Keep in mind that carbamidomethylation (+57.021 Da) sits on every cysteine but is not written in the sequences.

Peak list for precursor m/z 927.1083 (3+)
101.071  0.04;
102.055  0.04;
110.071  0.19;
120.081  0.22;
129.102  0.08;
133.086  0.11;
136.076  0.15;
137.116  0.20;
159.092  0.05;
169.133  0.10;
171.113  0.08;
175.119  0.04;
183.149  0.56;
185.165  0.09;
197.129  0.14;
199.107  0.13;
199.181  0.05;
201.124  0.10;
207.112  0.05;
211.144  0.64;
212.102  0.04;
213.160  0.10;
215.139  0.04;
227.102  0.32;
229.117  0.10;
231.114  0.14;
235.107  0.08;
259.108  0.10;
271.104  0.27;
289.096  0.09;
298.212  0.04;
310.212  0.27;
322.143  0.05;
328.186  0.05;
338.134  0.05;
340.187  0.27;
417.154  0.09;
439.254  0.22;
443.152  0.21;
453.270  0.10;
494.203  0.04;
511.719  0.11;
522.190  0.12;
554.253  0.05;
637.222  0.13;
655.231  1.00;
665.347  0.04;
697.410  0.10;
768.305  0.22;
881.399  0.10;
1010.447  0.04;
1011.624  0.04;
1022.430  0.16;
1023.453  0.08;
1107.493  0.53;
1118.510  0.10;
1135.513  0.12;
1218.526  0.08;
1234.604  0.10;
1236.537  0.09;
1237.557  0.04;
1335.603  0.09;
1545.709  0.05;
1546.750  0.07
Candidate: YASICQQNGIVPIVEPEILPDGDHD
Posterior probability: 99%
Chemical formula: C121H187N31O42S
Precursor error: -5.0 ppm
Matched intensity: 77%
Order not shown by the fragments: Y1-A2, I4-G9, V11-I13, P20-D21, G22-D23, H24-D25
Ion assignments: imm Q 101.071 | imm E 102.055 | imm H 110.071 | imm Y 136.076 | int(VP-CO) 169.133 | int(GI) 171.113 | int(PI-CO) 183.149 | int(IV-CO) 185.165 | int(VP) 197.129 | int(EP-CO) 199.107 | int(SI) 201.124 | a2 207.112 | int(PI) 211.144 | int(IV) 213.160 | int(EP) 227.102 | int(VE) 229.117 | b2 235.107 | y2 271.104 | int(CQ) 289.096 | int(IVP) 310.212 | b3 322.143 | int(PEI) 340.187 | int(CQQ) 417.154 | int(PIVE) 439.254 | y4 443.152 | int(PEIL) 453.270 | int(PDGDH) 522.190 | y10++ 554.253 | y6-H2O 637.222 | y6 655.231 | int(PIVEPE) 665.347 | y8 881.399 | y9 1010.447 | b9 1022.430 | y10 1107.493 | b10 1135.513 | y11-H2O 1218.526 | y11 1236.537 | y12 1335.603

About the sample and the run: Taxon: Homo sapiens. Precursors were fragmented using HCD.